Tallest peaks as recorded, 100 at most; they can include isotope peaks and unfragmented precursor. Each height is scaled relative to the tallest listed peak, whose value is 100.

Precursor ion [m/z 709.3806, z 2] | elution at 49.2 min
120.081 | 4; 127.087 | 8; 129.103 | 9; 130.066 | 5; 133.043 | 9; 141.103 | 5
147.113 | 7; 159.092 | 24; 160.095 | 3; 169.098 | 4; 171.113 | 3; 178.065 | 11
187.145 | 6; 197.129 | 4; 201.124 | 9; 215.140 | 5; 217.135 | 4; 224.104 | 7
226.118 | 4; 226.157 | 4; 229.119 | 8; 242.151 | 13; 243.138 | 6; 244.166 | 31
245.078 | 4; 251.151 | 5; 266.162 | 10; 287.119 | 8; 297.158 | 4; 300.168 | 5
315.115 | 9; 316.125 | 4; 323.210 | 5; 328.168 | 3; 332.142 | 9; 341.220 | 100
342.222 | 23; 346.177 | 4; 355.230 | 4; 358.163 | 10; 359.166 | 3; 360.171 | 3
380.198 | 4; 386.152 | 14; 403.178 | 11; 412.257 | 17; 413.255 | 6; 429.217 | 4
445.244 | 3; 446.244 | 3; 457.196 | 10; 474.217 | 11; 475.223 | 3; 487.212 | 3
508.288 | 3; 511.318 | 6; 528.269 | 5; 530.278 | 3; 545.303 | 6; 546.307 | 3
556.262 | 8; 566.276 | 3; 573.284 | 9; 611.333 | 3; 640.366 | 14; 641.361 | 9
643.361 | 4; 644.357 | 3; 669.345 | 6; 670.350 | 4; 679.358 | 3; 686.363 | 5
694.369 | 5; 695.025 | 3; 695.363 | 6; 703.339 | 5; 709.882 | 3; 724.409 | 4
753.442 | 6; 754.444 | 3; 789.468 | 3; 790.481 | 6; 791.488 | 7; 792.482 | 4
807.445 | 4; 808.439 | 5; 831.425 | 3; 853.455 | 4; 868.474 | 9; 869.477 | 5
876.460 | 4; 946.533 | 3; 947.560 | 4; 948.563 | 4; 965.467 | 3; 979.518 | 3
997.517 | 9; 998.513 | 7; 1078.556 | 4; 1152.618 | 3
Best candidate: KHIWPNVPDPSK
Match confidence: 0.40
Close rivals: KHIWPNVPDSPK, probability 0.05
Neutral mass: 1416.747 Da
Fragment matches, assuming the first:
m/z 129.103: y1-H2O
m/z 147.113: y1
m/z 159.092: Imm-W
m/z 160.095: Imm-W M+1
m/z 266.162: b2
m/z 380.198: b6-NH3^2
m/z 853.455: y8
m/z 1152.618: y10

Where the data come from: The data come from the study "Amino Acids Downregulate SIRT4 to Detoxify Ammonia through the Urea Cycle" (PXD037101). In terms of species, the sample is from Mus musculus. FASP digestion with trypsin, immunoaffinity enrichment of carbamyl-lysine peptides with a pan-anti-carbamyl lysine antibody, desalting; nanoLC C18 reversed-phase on an Orbitrap Fusion Lumos, data-dependent acquisition with HCD fragmentation. Experimental condition: material: liver; extract: carbamyl-lysine peptide immunoenrichment. The proteins had been digested by trypsin. Instrument: Orbitrap Fusion Lumos, HCD.